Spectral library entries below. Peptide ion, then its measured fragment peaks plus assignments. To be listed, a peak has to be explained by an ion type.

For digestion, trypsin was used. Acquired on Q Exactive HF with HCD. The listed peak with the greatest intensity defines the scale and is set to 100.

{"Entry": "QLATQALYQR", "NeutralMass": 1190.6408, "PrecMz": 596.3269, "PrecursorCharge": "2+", "mz": [950.5117, 879.4592, 778.4232, 650.3571, 587.3229, 579.3231, 466.2427, 313.1846, 303.1733, 224.1391, 214.1556, 175.1191, 173.0922, 158.0923, 155.0819, 136.0759, 101.0714], "rel": [62, 35, 30, 40, 15, 11, 17, 13, 10, 11, 29, 61, 10, 14, 13, 100, 17], "annotation": ["y8", "y7", "y6", "y5", "p-H2O 2+", "y4", "y3", "b3", "y2", "b2-H2O", "a2", "y1", "internal AT", "y1-NH3", "internal AT-H2O", "imm Y", "a1"]}
Reliability: 0.99